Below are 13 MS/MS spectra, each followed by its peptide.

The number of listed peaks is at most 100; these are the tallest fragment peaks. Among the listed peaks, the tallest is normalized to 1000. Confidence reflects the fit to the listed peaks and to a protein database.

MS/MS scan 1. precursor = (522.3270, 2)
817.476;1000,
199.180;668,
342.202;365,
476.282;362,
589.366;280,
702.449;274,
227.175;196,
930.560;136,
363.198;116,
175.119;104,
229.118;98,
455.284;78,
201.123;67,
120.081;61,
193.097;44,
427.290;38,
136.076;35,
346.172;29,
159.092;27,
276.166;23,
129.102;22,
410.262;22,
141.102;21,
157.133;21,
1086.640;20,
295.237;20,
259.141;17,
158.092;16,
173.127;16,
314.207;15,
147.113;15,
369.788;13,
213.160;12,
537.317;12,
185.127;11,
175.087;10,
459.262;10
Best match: LLDLLLSTR
Probability correct: 99%
Modified residues: none
Calculated mass: 1042.6386 Da
Error: +0.8 ppm
Precursor neutral mass: 1042.639 Da
Fragment ions: 175.119 y1; 276.166 y2; 363.198 y3; 476.282 y4; 589.366 y5; 702.449 y6; 817.476 y7; 930.560 y8; 227.175 b2; 342.202 b3; 455.284 b4; 158.092 y1-NH3; 259.141 y2-NH3; 346.172 y3-NH3; 199.180 a2; 314.207 a3; 427.290 a4; 173.127 internal LS-CO; 201.123 internal LS; 229.118 internal LD

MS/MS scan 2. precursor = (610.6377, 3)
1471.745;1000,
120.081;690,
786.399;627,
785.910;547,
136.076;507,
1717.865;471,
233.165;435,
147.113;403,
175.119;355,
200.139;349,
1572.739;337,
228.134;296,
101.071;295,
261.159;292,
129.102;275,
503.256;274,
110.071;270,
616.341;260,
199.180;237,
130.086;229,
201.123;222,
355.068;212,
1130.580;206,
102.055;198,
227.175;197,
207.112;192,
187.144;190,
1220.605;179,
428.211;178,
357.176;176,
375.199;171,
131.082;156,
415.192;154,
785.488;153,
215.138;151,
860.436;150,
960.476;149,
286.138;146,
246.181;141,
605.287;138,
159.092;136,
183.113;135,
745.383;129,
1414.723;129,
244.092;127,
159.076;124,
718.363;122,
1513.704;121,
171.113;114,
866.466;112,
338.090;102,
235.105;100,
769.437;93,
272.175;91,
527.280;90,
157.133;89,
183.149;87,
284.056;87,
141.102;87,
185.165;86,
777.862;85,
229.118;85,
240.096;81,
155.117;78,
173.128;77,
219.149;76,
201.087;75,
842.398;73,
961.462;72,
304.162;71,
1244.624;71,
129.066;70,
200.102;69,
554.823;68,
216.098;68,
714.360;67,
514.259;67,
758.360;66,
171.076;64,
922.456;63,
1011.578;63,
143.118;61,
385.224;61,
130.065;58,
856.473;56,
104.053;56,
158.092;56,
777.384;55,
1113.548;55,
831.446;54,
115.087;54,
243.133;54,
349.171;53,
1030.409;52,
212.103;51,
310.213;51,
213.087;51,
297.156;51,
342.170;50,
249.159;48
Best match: SAQQVDQLTNELQAER
Probability correct: 90%
Modified residues: none
Calculated mass: 1828.8915 Da
Error: -0.1 ppm
Precursor neutral mass: 1828.891 Da
Fragment ions: 175.119 y1; 304.162 y2; 375.199 y3; 503.256 y4; 616.341 y5; 745.383 y6; 960.476 y8; 159.076 b2; 415.192 b4; 514.259 b5; 158.092 y1-NH3; 842.398 y7-NH3; 131.082 a2; 101.071 immonium Q; 102.055 immonium E

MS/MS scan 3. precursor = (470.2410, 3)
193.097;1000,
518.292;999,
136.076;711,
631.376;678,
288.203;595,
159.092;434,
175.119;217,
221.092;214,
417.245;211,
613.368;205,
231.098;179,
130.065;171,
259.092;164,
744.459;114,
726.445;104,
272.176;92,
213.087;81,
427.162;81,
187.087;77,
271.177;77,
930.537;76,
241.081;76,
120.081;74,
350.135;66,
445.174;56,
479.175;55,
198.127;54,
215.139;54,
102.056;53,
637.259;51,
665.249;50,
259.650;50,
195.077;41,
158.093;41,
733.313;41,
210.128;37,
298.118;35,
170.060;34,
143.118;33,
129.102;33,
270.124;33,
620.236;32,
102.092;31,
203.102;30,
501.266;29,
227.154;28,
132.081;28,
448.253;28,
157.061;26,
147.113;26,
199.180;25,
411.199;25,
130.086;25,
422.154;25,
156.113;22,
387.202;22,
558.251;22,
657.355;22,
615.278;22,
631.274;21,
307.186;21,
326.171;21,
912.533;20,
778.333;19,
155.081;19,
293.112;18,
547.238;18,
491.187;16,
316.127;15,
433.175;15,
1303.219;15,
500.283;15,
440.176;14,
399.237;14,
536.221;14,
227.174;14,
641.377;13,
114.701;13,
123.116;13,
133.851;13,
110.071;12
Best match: GYEEWLLTEIR
Probability correct: 99%
Modified residues: none
Calculated mass: 1407.7034 Da
Error: -1.6 ppm
Precursor neutral mass: 1407.701 Da
Fragment ions: 175.119 y1; 288.203 y2; 417.245 y3; 518.292 y4; 259.650 y4++; 631.376 y5; 744.459 y6; 930.537 y7; 221.092 b2; 350.135 b3; 479.175 b4; 665.249 b5; 778.333 b6; 158.093 y1-NH3; 271.177 y2-NH3; 399.237 y3-H2O; 500.283 y4-H2O; 501.266 y4-NH3; 613.368 y5-H2O; 307.186 y5-H2O++; 726.445 y6-H2O; 912.533 y7-H2O; 193.097 a2; 637.259 a5; 199.180 internal LL-CO; 203.102 internal TE-CO; 213.087 internal TE-H2O; 215.139 internal LT; 227.174 internal LL; 231.098 internal TE; 241.081 internal EE-H2O; 259.092 internal EE; 293.112 internal YE; 298.118 internal EW-H2O; 316.127 internal EW; 422.154 internal YEE; 427.162 internal EEW-H2O; 445.174 internal EEW; 558.251 internal EEWL; 102.056 immonium E; 136.076 immonium Y; 159.092 immonium W

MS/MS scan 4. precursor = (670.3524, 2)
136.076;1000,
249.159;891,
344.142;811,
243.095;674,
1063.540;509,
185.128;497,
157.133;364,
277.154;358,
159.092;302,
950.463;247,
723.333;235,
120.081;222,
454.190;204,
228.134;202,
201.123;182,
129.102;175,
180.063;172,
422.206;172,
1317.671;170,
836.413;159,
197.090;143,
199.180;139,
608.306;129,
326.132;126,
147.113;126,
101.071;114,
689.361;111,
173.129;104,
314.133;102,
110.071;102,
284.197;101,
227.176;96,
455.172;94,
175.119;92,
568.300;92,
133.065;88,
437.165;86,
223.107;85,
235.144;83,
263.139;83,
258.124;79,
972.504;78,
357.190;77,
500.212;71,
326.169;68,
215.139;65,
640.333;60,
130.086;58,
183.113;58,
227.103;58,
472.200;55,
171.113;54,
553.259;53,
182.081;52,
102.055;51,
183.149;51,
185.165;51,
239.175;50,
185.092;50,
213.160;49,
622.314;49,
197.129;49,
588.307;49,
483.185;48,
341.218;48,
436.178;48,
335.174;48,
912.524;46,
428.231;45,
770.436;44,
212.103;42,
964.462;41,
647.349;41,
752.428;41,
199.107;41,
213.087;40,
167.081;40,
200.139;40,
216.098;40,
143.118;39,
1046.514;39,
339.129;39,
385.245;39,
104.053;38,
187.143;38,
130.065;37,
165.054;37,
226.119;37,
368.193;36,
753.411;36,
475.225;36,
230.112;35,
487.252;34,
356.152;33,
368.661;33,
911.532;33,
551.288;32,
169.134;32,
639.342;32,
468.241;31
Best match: YILNLDSVSGMK
Probability correct: 99%
Modified residues: none
Calculated mass: 1338.6853 Da
Error: +3.7 ppm
Precursor neutral mass: 1338.690 Da
Fragment ions: 147.113 y1; 335.174 y3; 422.206 y4; 608.306 y6; 723.333 y7; 836.413 y8; 950.463 y9; 1063.540 y10; 277.154 b2; 129.102 y1-H2O; 130.086 y1-NH3; 1046.514 y10-NH3; 487.252 b4-NH3; 249.159 a2; 341.218 internal ILN; 104.053 immonium M; 136.076 immonium Y

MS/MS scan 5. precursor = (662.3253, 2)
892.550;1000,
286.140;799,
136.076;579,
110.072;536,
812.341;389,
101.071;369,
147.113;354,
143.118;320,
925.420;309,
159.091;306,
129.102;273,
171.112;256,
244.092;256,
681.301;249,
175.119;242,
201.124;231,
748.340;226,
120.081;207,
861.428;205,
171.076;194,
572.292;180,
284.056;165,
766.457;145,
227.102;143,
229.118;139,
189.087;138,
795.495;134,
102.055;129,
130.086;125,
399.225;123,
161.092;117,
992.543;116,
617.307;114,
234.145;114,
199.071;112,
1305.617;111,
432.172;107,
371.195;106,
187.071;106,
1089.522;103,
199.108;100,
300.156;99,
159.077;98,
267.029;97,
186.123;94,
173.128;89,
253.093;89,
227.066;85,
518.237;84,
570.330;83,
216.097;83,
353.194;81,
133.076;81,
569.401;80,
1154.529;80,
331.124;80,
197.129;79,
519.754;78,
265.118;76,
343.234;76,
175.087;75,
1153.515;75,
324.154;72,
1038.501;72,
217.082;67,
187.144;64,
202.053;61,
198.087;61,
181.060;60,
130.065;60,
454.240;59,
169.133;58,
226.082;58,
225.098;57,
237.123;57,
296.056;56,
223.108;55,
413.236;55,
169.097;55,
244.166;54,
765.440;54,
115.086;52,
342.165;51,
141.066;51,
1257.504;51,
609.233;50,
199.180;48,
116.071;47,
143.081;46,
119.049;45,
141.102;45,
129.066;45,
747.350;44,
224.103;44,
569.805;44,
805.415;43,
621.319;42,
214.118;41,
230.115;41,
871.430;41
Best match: VADLLMYM(ox)HSK
Probability correct: 99%
Modified residues: oxidation on M8
Calculated mass: 1322.6363 Da
Error: -0.2 ppm
Precursor neutral mass: 1322.636 Da
Fragment ions: 147.113 y1; 234.145 y2; 518.237 y4; 681.301 y5; 812.341 y6; 925.420 y7; 1038.501 y8; 519.754 y8++; 171.112 b2; 286.140 b3; 399.225 b4; 129.102 y1-H2O; 130.086 y1-NH3; 353.194 y3-H2O; 454.240 y4-CH4SO; 617.307 y5-CH4SO; 748.340 y6-CH4SO; 861.428 y7-CH4SO; 143.118 a2; 300.156 internal ADL; 413.236 internal ADLL; 110.072 immonium H; 136.076 immonium Y

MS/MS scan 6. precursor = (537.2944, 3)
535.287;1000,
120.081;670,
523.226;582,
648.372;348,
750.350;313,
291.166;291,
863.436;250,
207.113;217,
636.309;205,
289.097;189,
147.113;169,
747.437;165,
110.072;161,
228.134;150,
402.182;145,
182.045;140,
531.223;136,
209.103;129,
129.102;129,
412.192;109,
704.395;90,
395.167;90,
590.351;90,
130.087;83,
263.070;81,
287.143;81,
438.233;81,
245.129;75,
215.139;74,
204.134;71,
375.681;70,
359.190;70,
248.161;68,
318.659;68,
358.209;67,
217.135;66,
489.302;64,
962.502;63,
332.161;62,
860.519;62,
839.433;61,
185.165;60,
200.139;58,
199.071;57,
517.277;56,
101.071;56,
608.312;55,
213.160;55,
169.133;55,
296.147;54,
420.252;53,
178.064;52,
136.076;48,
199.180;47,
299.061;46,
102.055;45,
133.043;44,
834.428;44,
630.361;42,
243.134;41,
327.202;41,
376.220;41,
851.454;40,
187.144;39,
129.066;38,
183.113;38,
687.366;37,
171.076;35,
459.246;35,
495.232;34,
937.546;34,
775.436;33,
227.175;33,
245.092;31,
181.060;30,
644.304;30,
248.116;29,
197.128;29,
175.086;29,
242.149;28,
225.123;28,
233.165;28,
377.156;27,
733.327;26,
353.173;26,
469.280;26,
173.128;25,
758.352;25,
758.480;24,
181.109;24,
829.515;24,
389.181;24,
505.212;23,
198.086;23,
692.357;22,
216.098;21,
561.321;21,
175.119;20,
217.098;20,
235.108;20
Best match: HAGEQINLVIPFSGK
Probability correct: 90%
Modified residues: none
Calculated mass: 1608.8624 Da
Error: -0.6 ppm
Precursor neutral mass: 1608.861 Da
Fragment ions: 147.113 y1; 204.134 y2; 291.166 y3; 438.233 y4; 535.287 y5; 648.372 y6; 747.437 y7; 860.519 y8; 209.103 b2; 395.167 b4; 198.086 b4++; 523.226 b5; 636.309 b6; 318.659 b6++; 750.350 b7; 375.681 b7++; 863.436 b8; 962.502 b9; 129.102 y1-H2O; 130.087 y1-NH3; 517.277 y5-H2O; 630.361 y6-H2O; 248.116 b3-H2O; 377.156 b4-H2O; 505.212 b5-H2O; 733.327 b7-NH3; 181.109 a2; 495.232 a5; 608.312 a6; 129.066 internal AG; 185.165 internal LV-CO; 200.139 internal IN-CO; 207.113 internal FS-CO; 213.160 internal LV; 217.098 internal FS-H2O; 217.135 internal PF-CO; 228.134 internal IN; 235.108 internal FS; 242.149 internal QI; 245.129 internal PF; 327.202 internal NLV; 332.161 internal PFS; 358.209 internal IPF; 389.181 internal PFSG; 469.280 internal QINL; 101.071 immonium Q; 102.055 immonium E; 110.072 immonium H; 120.081 immonium F

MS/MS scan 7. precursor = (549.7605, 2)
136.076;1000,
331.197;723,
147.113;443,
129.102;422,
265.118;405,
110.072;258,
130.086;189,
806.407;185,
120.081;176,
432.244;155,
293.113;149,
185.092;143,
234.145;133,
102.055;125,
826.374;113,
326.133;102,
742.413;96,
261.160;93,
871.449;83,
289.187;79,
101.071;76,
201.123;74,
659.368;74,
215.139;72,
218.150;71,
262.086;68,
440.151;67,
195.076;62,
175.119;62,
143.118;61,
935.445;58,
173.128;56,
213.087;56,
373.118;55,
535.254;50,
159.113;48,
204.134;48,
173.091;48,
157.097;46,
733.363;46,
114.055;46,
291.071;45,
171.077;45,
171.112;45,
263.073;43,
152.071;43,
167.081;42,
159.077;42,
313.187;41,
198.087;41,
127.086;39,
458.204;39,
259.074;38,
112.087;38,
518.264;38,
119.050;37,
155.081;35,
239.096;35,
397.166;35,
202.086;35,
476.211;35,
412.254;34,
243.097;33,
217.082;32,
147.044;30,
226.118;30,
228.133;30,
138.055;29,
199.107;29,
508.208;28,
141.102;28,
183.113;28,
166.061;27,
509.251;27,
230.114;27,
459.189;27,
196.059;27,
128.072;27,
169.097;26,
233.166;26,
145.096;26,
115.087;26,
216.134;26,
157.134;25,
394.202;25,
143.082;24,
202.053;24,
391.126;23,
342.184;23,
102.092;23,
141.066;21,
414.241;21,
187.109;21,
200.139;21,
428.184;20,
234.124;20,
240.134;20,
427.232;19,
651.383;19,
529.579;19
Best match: YEM(ox)NLTPSK
Probability correct: 99%
Modified residues: oxidation on M3
Calculated mass: 1097.5063 Da
Error: +0.1 ppm
Precursor neutral mass: 1097.506 Da
Fragment ions: 147.113 y1; 234.145 y2; 331.197 y3; 432.244 y4; 659.368 y6; 806.407 y7; 935.445 y8; 293.113 b2; 440.151 b3; 129.102 y1-H2O; 130.086 y1-NH3; 216.134 y2-H2O; 313.187 y3-H2O; 742.413 y7-CH4SO; 871.449 y8-CH4SO; 265.118 a2; 157.097 internal PS-CO; 167.081 internal PS-H2O; 171.112 internal TP-CO; 185.092 internal PS; 199.107 internal TP; 200.139 internal NL-CO; 215.139 internal LT; 228.133 internal NL; 262.086 internal M(ox)N; 373.118 internal EM(ox)N-H2O; 391.126 internal EM(ox)N; 102.055 immonium E; 136.076 immonium Y

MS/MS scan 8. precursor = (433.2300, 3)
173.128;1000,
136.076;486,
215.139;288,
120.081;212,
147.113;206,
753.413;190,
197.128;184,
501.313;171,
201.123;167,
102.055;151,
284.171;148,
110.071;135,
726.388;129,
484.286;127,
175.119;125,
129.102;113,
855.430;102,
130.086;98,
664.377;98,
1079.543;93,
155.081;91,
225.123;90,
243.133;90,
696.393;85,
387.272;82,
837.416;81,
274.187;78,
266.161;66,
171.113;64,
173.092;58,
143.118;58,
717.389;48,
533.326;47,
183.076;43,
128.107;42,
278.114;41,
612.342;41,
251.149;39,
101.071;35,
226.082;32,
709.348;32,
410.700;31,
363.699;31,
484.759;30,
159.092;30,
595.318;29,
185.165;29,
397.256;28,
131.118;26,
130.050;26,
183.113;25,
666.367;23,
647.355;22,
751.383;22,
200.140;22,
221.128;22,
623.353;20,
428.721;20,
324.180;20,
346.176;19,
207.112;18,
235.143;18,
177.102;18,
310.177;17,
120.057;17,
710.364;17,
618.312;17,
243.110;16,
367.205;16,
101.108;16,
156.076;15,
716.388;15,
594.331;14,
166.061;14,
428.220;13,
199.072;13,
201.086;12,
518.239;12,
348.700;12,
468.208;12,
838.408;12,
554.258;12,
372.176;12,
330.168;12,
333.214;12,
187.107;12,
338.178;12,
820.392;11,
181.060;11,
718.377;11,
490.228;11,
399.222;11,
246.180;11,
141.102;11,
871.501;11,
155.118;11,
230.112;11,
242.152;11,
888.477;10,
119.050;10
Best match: SLELENQSLHK
Probability correct: 99%
Modified residues: none
Calculated mass: 1296.6674 Da
Error: +0.6 ppm
Precursor neutral mass: 1296.668 Da
Fragment ions: 147.113 y1; 284.171 y2; 397.256 y3; 484.286 y4; 612.342 y5; 726.388 y6; 363.699 y6++; 855.430 y7; 428.220 y7++; 484.759 y8++; 201.123 b2; 330.168 b3; 129.102 y1-H2O; 130.086 y1-NH3; 266.161 y2-H2O; 594.331 y5-H2O; 595.318 y5-NH3; 837.416 y7-H2O; 838.408 y7-NH3; 1079.543 y9-H2O; 183.113 b2-H2O; 173.128 a2; 372.176 internal ELE; 101.071 immonium Q; 101.108 immonium K; 102.055 immonium E; 110.071 immonium H

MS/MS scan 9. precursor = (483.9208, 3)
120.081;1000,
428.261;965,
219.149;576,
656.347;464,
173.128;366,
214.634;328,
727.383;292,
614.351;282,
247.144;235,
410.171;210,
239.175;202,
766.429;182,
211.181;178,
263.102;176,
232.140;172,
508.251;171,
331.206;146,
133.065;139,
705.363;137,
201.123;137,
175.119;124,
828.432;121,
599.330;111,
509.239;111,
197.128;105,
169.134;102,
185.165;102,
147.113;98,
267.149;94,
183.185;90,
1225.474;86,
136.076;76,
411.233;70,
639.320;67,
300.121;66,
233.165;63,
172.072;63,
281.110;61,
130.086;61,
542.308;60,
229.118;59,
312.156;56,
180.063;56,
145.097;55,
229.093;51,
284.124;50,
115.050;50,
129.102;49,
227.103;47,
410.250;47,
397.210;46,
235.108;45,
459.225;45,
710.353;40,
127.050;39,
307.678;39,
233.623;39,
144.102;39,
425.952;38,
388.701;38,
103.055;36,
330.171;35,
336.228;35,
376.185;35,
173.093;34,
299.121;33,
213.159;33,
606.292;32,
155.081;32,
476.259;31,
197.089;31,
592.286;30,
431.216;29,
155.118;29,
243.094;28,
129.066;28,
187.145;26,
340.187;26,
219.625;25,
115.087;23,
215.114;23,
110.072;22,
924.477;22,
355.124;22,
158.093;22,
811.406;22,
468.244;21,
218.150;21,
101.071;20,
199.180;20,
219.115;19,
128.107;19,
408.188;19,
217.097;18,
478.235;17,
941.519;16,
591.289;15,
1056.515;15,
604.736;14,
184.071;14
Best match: VFFDLTAGGNPVGR
Probability correct: 99%
Modified residues: none
Calculated mass: 1448.7412 Da
Error: -0.4 ppm
Precursor neutral mass: 1448.741 Da
Fragment ions: 175.119 y1; 232.140 y2; 331.206 y3; 428.261 y4; 214.634 y4++; 542.308 y5; 599.330 y6; 656.347 y7; 727.383 y8; 828.432 y9; 941.519 y10; 247.144 b2; 509.239 b4; 158.093 y1-NH3; 215.114 y2-NH3; 410.250 y4-H2O; 411.233 y4-NH3; 639.320 y7-NH3; 710.353 y8-NH3; 811.406 y9-NH3; 705.363 b6-H2O; 219.149 a2; 101.071 internal AG-CO; 115.050 internal GG; 129.066 internal AG; 145.097 internal TA-CO; 155.081 internal TA-H2O; 169.134 internal PV-CO; 172.072 internal GN; 173.093 internal TA; 197.128 internal PV; 201.123 internal DL-CO; 229.093 internal GGN; 229.118 internal DL; 235.108 internal FD-CO; 263.102 internal FD; 376.185 internal FDL; 410.171 internal FFD; 120.081 immonium F

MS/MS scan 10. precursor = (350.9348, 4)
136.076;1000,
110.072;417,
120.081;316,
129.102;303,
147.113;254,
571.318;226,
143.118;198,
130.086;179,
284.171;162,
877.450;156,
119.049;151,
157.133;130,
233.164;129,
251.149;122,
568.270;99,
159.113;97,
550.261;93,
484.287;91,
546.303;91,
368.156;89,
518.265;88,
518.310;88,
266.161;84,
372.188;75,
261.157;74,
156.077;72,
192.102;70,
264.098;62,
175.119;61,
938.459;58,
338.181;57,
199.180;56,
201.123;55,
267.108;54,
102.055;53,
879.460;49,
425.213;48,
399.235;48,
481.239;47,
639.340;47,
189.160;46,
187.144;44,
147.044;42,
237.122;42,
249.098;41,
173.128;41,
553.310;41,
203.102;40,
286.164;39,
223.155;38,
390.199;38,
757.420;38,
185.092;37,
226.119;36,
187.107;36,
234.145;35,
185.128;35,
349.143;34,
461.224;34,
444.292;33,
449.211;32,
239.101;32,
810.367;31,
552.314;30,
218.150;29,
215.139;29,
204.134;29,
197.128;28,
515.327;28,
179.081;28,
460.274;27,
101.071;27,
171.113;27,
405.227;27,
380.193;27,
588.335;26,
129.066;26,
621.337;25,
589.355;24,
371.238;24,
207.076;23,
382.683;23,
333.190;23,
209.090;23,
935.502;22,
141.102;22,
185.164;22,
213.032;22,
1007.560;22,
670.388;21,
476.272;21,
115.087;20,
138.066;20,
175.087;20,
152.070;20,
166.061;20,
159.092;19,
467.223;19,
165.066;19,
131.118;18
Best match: YTEHLSVSSLHK
Probability correct: 99%
Modified residues: none
Calculated mass: 1399.7096 Da
Error: +0.4 ppm
Precursor neutral mass: 1399.710 Da
Fragment ions: 147.113 y1; 284.171 y2; 484.287 y4; 571.318 y5; 286.164 y5++; 670.388 y6; 757.420 y7; 1007.560 y9; 129.102 y1-H2O; 130.086 y1-NH3; 266.161 y2-H2O; 553.310 y5-H2O; 237.122 a2; 338.181 internal HLS; 368.156 internal TEH; 380.193 internal EHL; 425.213 internal SSLH; 467.223 internal EHLS; 481.239 internal TEHL; 102.055 immonium E; 110.072 immonium H; 136.076 immonium Y

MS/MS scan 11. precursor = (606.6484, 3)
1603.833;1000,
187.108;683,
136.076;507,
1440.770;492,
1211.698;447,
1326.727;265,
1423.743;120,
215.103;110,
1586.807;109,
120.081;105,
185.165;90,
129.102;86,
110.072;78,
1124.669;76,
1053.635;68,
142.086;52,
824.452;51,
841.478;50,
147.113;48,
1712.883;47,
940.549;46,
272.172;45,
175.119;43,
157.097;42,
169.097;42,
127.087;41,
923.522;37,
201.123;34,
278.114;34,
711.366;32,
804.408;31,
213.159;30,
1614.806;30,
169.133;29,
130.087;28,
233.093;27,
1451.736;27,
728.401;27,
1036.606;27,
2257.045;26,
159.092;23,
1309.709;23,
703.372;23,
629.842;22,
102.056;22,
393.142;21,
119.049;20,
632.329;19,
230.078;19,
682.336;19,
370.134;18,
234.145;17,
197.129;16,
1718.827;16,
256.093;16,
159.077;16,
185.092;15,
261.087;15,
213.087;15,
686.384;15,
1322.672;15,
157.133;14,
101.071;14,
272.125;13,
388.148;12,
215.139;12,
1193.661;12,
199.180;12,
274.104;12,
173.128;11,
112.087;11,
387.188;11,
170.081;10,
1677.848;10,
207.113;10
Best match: DVYNDSALVIWNRPR
Probability correct: 99%
Modified residues: none
Calculated mass: 1816.9220 Da
Error: +0.7 ppm
Precursor neutral mass: 1816.923 Da
Fragment ions: 175.119 y1; 272.172 y2; 728.401 y5; 841.478 y6; 940.549 y7; 1053.635 y8; 1124.669 y9; 1211.698 y10; 1326.727 y11; 1440.770 y12; 1603.833 y13; 215.103 b2; 711.366 y5-NH3; 824.452 y6-NH3; 923.522 y7-NH3; 1036.606 y8-NH3; 1309.709 y11-NH3; 1423.743 y12-NH3; 1586.807 y13-NH3; 187.108 a2; 159.077 internal SA; 185.165 internal LV-CO; 213.159 internal LV; 230.078 internal ND; 256.093 internal DSA-H2O; 274.104 internal DSA; 278.114 internal YN; 387.188 internal DSAL; 388.148 internal NDSA; 393.142 internal YND; 112.087 immonium R-NH3; 136.076 immonium Y; 159.092 immonium W

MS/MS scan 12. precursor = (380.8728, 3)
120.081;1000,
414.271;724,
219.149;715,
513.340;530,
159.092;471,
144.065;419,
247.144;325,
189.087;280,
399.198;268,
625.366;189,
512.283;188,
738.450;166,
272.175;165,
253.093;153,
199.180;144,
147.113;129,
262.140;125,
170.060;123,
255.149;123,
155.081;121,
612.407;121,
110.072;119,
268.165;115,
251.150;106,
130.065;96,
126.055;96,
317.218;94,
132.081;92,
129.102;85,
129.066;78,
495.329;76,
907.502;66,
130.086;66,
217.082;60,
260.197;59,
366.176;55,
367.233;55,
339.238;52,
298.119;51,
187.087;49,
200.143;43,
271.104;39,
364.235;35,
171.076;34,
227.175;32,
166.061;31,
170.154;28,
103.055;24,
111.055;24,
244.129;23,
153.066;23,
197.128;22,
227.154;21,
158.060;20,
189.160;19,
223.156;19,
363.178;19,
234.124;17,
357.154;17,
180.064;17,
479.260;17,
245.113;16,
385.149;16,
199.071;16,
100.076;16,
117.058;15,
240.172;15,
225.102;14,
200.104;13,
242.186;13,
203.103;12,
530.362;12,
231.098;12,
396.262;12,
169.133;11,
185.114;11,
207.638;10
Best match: DTWLIIHDK
Probability correct: 99%
Modified residues: none
Calculated mass: 1139.5975 Da
Error: -0.8 ppm
Precursor neutral mass: 1139.597 Da
Fragment ions: 147.113 y1; 262.140 y2; 399.198 y3; 200.104 y3++; 512.283 y4; 625.366 y5; 738.450 y6; 217.082 b2; 129.102 y1-H2O; 130.086 y1-NH3; 244.129 y2-H2O; 245.113 y2-NH3; 907.502 y7-NH3; 199.071 b2-H2O; 385.149 b3-H2O; 189.087 a2; 364.235 internal IIH; 366.176 internal IHD; 479.260 internal IIHD; 110.072 immonium H; 159.092 immonium W

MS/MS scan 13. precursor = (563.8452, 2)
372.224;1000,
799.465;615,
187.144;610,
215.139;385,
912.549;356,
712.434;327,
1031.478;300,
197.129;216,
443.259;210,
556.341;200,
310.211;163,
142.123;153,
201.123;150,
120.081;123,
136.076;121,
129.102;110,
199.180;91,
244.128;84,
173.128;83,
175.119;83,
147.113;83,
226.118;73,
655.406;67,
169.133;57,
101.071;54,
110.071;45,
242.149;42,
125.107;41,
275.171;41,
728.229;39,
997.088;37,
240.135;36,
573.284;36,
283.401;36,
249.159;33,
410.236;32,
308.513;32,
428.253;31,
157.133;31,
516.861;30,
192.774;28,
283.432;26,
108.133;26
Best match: LTLSGVLAPGAK
Probability correct: 99%
Modified residues: none
Calculated mass: 1125.6758 Da
Error: +0.1 ppm
Precursor neutral mass: 1125.676 Da
Fragment ions: 147.113 y1; 275.171 y3; 372.224 y4; 443.259 y5; 556.341 y6; 655.406 y7; 712.434 y8; 799.465 y9; 912.549 y10; 215.139 b2; 129.102 y1-H2O; 201.123 y2-NH3; 197.129 b2-H2O; 310.211 b3-H2O; 187.144 a2; 226.118 internal APG; 244.128 internal SGV

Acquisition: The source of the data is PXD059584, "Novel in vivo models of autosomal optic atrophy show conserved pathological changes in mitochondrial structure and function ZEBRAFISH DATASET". In terms of species, the sample is from Danio rerio. Peptides were generated by digestion with trypsin. Which instrument? Q Exactive. Note that fragments of known charge are reported as if singly charged.